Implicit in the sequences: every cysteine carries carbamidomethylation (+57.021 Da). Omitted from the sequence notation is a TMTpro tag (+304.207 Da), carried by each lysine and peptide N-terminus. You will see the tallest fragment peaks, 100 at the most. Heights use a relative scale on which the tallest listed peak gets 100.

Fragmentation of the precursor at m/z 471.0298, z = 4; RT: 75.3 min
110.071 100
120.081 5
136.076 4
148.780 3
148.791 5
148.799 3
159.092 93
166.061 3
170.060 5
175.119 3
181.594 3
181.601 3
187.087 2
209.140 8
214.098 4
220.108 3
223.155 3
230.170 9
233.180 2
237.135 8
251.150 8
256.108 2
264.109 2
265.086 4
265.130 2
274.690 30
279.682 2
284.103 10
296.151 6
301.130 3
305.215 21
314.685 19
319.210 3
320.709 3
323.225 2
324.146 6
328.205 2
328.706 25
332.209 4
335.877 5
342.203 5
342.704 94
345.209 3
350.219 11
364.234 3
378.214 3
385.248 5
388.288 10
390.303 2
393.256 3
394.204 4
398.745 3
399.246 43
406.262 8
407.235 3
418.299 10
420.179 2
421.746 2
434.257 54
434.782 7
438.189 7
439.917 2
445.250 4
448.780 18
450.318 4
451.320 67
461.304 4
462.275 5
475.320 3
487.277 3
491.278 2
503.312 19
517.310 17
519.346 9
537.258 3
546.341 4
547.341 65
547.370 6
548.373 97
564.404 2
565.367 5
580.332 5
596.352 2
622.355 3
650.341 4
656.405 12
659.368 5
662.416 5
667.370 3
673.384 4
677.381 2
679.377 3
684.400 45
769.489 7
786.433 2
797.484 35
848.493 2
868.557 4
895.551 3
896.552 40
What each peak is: 110.07 imm H | 548.37 y(2) | 342.70 b(3)^2+ | 159.09 imm W | 451.32 y(1) | 547.34 b(2) | 434.26 b(1) | 684.40 b(3) | 399.25 b(4)^2+ | 896.55 b(5) | 797.48 b(4) | 274.69 y(2)^2+ | 305.22 intact tag | 448.78 b(5)^2+ | 517.31 b(6)^2+ | 656.41 a(3) | 350.22 HLV internal | 519.35 a(2) | 209.14 VH-CO internal | 237.14 VH internal | 251.15 LH internal | 406.26 a(1) | 769.49 a(4) | 438.19 HWN internal | 324.15 HW internal | 296.15 HW-CO internal | 662.42 y(3) | 659.37 y(8)-NH3^2+ | 445.25 b(8)^3+ | 868.56 a(5) | 223.16 LH-CO internal | 407.24 b(7)^3+ | 537.26 VHWN internal | 667.37 b(8)^2+ | 364.23 LHL internal | 487.28 HLVH internal | 301.13 WN internal | 345.21 b(6)^3+ | 848.49 y(4)
ID: ELHLVHWNPK
Probability: 99%
Mass error: -0.9 ppm | Explained intensity: 77% | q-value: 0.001 | Protein: Carbonic anhydrase 3 (Ca3, P16015) | Location: 117-126 | Taxon: Mus musculus

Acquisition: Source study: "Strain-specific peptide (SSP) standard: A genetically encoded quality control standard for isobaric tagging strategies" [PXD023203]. The origin of the sample is Mus musculus. Mouse liver proteins digested with trypsin, peptides labelled with TMTpro 16-plex, pooled 1:1 across channels, C18 SPE; Orbitrap Eclipse LC-MS with hrMS2, SPS-MS3 or RTS-MS3 acquisition, with or without FAIMS. Sample details: material: liver; mixed channels: liver from 8 mouse strains (129S1/SvImJ, A/J, C57BL/6J, CAST/EiJ, NOD/ShiLtJ, NZO/HlLtJ, PWK/PhJ, WSB/EiJ). The sample was digested using trypsin. Instrument used: Orbitrap Eclipse. Fragmentation used: HCD.